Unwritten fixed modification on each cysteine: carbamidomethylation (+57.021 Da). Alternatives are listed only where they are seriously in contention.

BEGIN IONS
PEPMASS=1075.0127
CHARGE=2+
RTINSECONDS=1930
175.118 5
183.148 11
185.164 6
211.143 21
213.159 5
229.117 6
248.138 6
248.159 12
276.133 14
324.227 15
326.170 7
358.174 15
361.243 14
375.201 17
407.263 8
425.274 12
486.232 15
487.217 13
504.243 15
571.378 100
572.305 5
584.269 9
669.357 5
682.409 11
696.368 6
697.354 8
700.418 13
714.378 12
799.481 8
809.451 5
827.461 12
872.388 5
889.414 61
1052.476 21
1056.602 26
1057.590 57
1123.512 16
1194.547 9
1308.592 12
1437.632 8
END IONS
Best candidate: VILGSNQENAAYPSGLCAER
Confidence in the match: very likely
Alternative assignments: none
Precursor error: -7.5 ppm
Bond coverage: 9 of 19
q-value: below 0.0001
Source protein: Cytidine deaminase (Fjoh_1554, A5FJN9)
Taxon: Flavobacterium johnsoniae
Precursor neutral mass: 2148.011 Da
Stretches of unproven order: V1-I2, L3-Q7, P13-C17, A18-E19
Assignments:
ion	m/z
y8	889.414
y9	1052.476
y3	375.201
y10	1123.512
y12	1308.592
y11	1194.547
y13	1437.632
a2	185.164
b2	213.159
y8-NH3	872.388
y1	175.118

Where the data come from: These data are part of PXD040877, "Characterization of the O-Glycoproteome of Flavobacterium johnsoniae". The sample comes from Flavobacterium johnsoniae UW101. Sample conditions: strain: UW101; material: soluble fraction; extract: SDS-PAGE gel bands, trypsin digest. Protein cleavage by trypsin. Note that the instrument was Orbitrap Fusion Lumos.